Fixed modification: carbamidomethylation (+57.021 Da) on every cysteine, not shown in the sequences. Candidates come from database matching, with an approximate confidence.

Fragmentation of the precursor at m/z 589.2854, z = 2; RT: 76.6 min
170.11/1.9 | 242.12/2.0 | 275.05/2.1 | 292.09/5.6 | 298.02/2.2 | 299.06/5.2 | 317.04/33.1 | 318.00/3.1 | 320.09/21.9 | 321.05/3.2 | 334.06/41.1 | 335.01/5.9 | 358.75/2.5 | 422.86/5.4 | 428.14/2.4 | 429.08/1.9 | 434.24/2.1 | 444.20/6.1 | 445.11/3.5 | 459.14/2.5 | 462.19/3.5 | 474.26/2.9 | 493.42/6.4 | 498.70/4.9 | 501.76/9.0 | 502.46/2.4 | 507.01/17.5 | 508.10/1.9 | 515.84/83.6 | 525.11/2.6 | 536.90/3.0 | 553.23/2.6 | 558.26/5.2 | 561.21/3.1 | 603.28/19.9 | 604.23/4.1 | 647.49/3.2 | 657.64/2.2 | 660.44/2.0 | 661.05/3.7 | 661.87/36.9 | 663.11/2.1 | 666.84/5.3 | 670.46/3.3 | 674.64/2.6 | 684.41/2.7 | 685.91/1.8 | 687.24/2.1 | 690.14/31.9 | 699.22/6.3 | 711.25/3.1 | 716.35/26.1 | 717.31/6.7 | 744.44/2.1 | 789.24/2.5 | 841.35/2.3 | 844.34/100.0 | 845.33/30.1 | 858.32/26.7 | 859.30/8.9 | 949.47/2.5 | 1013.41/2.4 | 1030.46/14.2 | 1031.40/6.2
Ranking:
1. RYPGELQWE (almost certain, 99%)
Mods: none
Theoretical neutral mass: 1176.5564 Da
Precursor mass error: -0.1 ppm
Share of listed intensity explained: 69%
Backbone bonds with an ion: 6 of 8
Protein match: Respiratory supercomplex factor 2 homolog C1565.01 (rcf2, Q9P3B2)
Order taken from the database: R1-Y2, P3-G4
Peak annotations: 334.06: y2, 462.19: y3, 858.32: y7, 320.09: b2, 474.26: b4, 603.28: b5, 716.35: b6, 844.34: b7, 1030.46: b8, 515.84: b8++, 317.04: y2-NH3, 444.20: y3-H2O, 558.26: y4-NH3, 687.24: y5-NH3, 841.35: y7-NH3, 699.22: b6-NH3, 1013.41: b8-NH3, 292.09: a2, 604.23: b5 isotope, 717.31: b6 isotope, 845.33: b7 isotope, 859.30: y7 isotope, 1031.40: b8 isotope

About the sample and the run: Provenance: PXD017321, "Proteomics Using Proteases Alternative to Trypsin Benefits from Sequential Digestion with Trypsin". Origin (species): Schizosaccharomyces pombe OY26. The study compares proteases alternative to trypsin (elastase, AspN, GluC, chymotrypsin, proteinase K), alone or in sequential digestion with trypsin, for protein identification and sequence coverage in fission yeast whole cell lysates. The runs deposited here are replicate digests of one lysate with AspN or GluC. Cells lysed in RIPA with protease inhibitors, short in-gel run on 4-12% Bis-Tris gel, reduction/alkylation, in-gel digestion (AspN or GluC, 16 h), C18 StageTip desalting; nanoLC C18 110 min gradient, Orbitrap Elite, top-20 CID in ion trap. Enzyme used for proteolysis: Glu-C. Instrument used: LTQ Orbitrap Elite. Fragmentation used: CID. Low-resolution MS/MS; allow 0.5 m/z on fragment masses.